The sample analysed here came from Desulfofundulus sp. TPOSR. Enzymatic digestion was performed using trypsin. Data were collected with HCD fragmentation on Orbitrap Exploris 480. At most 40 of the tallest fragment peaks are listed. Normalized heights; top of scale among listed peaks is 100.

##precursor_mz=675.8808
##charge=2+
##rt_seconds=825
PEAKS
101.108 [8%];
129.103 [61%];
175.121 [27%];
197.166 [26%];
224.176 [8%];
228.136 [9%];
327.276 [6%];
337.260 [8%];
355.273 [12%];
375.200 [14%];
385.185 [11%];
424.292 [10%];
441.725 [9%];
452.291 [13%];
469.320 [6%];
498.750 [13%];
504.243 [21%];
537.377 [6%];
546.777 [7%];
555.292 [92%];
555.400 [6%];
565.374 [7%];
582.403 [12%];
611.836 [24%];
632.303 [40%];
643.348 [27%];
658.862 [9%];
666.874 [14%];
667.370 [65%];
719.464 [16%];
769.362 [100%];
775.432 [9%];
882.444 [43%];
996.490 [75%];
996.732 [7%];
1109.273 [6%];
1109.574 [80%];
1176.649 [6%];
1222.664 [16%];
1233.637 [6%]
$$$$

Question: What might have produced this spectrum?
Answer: KILNLHQEAER
Confidence in the match: 99%

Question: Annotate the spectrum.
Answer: 101.108 [a1], 175.121 [y1], 224.176 [b2-H2O], 228.136 [int. LN], 327.276 [a3], 337.260 [b3-H2O], 355.273 [b3], 375.200 [y3], 385.185 [y6(2+)], 441.725 [y7(2+)], 452.291 [b4-NH3], 469.320 [b4], 498.750 [y8(2+)], 504.243 [y4], 546.777 [y9-NH3(2+)], 555.292 [y9(2+)], 565.374 [b5-NH3], 582.403 [b5], 611.836 [y10(2+)], 632.303 [y5], 666.874 [precursor-H2O(2+)], 667.370 [precursor-NH3(2+)], 719.464 [b6], 769.362 [y6], 882.444 [y7], 996.490 [y8], 1109.574 [y9], 1176.649 [b10], 1222.664 [y10]

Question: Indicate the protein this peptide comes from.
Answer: DNA-binding transcriptional regulator, LysR family (SAMN02745219_01473, A0A1M6FHP0, Desulfofundulus thermosubterraneus), residues 70 to 80.

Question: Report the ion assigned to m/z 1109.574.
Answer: You are looking at y9 at m/z 1109.574, which corresponds to the last 9 residues (LNLHQEAER), charge 1+.

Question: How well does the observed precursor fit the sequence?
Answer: The calculated m/z is 675.8781, so the error is +4.1 ppm.

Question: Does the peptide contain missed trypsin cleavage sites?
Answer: Yes, 1: after K1.